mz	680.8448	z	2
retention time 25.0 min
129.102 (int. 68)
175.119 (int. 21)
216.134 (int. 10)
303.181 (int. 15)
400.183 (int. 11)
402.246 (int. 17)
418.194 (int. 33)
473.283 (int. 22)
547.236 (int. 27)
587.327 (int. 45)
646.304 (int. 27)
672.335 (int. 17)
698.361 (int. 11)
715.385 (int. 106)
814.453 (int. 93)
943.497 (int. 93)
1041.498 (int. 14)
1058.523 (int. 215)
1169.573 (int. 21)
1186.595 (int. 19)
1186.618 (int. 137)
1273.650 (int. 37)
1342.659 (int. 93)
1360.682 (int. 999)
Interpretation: SSKDEVQNAVQR, probability 0.99
PTMs: none
Formula: C54H93N19O22
Cleavages seen: 10 of 11
Source protein: Collagen alpha-3(VI) chain (COL6A3, P12111)
Position in protein: 1290-1301
Species: Homo sapiens
Order not fixed by the main ion series: K3-D4
Fragment assignments:
129.102 (int. 68) ?
175.119 (int. 21) y1
216.134 (int. 10) SK internal
303.181 (int. 15) y2
400.183 (int. 11) b4-H2O
402.246 (int. 17) y3
418.194 (int. 33) b4
473.283 (int. 22) y4
547.236 (int. 27) b5
587.327 (int. 45) y5
646.304 (int. 27) b6
672.335 (int. 17) parent-NH3 2+
698.361 (int. 11) y6-NH3
715.385 (int. 106) y6
814.453 (int. 93) y7
943.497 (int. 93) y8
1041.498 (int. 14) ?
1058.523 (int. 215) ?
1169.573 (int. 21) ?
1186.595 (int. 19) ?
1186.618 (int. 137) y10
1273.650 (int. 37) y11
1342.659 (int. 93) ?
1360.682 (int. 999) parent

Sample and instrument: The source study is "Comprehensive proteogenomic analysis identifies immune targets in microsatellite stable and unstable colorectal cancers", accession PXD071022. Sample source (organism): Homo sapiens. Experimental condition: material: primary tumor tissue (colon); clinical group: colorectal adenocarcinoma; extract: HLA class I peptides (W6/32 immunoprecipitation). Protease digestion: not performed. Acquisition was done on Orbitrap Ascend.